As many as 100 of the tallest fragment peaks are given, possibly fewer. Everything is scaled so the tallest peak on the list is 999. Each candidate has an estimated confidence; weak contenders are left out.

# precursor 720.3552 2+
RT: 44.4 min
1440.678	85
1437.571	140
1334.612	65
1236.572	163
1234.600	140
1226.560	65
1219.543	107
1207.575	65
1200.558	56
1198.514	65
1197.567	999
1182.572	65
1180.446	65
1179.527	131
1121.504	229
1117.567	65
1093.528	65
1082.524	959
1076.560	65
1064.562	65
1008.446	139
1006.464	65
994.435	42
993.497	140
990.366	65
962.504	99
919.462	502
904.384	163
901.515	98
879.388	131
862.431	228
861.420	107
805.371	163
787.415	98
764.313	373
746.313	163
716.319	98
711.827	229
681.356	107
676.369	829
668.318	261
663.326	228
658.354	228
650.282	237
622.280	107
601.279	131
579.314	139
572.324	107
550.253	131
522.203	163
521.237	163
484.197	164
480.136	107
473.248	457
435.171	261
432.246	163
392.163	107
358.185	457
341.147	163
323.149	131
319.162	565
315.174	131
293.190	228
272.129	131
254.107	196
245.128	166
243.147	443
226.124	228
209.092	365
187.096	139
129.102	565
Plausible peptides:
- NKDYGGEPFIDGK [0.65]
- NKDYGGEPFLDGK [0.30]
Mass alone cannot separate the I and L versions.
Precursor neutral mass: 1438.696 Da
Annotation (top candidate): 319.162 is y3, 432.246 is y4, 579.314 is y5, 676.369 is y6, 862.431 is y8, 919.462 is y9, 1082.524 is y10, 663.326 is y12²⁺, 243.147 is b2, 521.237 is b4, 764.313 is b7, 1008.446 is b9, 1236.572 is b11, 129.102 is y1-H2O, 658.354 is y6-H2O, 1179.527 is y11-H2O, 341.147 is b3-NH3, 746.313 is b7-H2O, 1219.543 is b11-NH3, 711.827 is parent-NH3²⁺, 245.128 is int(PF)

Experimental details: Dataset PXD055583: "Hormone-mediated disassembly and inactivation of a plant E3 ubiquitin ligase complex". The analysed material came from Arabidopsis thaliana. enzyme=trypsin. MS used: TripleTOF 5600.